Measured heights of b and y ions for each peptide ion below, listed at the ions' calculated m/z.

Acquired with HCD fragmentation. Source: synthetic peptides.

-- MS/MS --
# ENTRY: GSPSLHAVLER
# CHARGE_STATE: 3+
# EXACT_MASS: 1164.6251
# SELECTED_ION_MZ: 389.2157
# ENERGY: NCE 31
# m/z	rel_int	label
145.061	28	b2+
175.119	36	y1+
209.126	1	y3++
304.162	11	y2+
362.709	75	y6++
417.246	50	y3+
419.251	13	y7++
462.767	30	y8++
511.293	26	y9++
516.314	51	y4+
587.351	100	y5+
724.410	48	y6+
837.494	10	y7+
924.526	12	y8+

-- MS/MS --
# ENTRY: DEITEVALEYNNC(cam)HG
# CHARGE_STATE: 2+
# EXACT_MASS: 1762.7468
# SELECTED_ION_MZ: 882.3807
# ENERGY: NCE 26
# m/z	rel_int	label
213.098	7	y2+
245.077	45	b2+
358.161	30	b3+
459.209	13	b4+
487.172	17	y4+
588.251	21	b5+
601.215	25	y5+
687.320	22	b6+
758.357	27	b7+
764.278	50	y6+
871.441	10	b8+
893.321	59	y7+
1006.405	55	y8+
1077.442	100	y9+
1176.510	41	y10+
1305.553	14	y11+
1406.600	14	y12+

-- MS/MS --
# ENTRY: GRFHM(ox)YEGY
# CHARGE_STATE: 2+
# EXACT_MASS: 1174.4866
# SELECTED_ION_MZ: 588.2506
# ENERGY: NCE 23
# m/z	rel_int	label
182.081	9	y1+
214.130	3	b2+
239.103	11	y2+
323.150	8	b5++
361.198	2	b3+
368.145	5	y3+
404.682	15	b6++
469.203	100	b7++
497.714	57	b8++
498.257	11	b4+
531.209	8	y4+
645.293	20	b5+
678.244	7	y5+
808.356	12	b6+
815.303	2	y6+
937.398	9	b7+
962.371	3	y7+
994.420	4	b8+

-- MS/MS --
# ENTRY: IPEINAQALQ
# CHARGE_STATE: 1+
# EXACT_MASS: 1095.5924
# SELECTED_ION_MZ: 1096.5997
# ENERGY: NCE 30
# m/z	rel_int	label
147.076	15	y1+
211.144	18	b2+
260.160	13	y2+
331.198	7	y3+
340.187	100	b3+
453.271	24	b4+
459.256	9	y4+
567.314	43	b5+
638.351	57	b6+
766.409	58	b7+
837.446	77	b8+
950.531	24	b9+
983.516	21	y9+

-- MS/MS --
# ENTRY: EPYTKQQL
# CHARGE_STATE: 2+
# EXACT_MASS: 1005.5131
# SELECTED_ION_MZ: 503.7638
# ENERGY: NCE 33
# m/z	rel_int	label
132.102	81	y1+
227.103	8	b2+
260.160	19	y2+
374.187	8	b6++
388.219	27	y3+
390.716	5	y6++
439.243	35	y7++
516.314	86	y4+
617.362	100	y5+
747.367	27	b6+
780.425	68	y6+
875.426	3	b7+

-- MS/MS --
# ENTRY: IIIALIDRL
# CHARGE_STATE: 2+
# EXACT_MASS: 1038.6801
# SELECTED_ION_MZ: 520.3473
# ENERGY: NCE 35
# m/z	rel_int	label
227.175	43	b2+
288.203	12	y2+
340.259	7	b3+
403.230	8	y3+
411.297	6	b4+
516.314	21	y4+
629.398	33	y5+
700.435	72	y6+
813.519	100	y7+
926.603	8	y8+

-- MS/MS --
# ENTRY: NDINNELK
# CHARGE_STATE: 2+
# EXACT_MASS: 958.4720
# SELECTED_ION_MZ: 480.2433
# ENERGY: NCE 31
# m/z	rel_int	label
147.113	27	y1+
230.077	65	b2+
260.197	30	y2+
343.161	15	b3+
365.708	1	y6++
389.239	9	y3+
457.204	1	b4+
503.282	23	y4+
617.325	100	y5+
730.409	55	y6+
845.436	20	y7+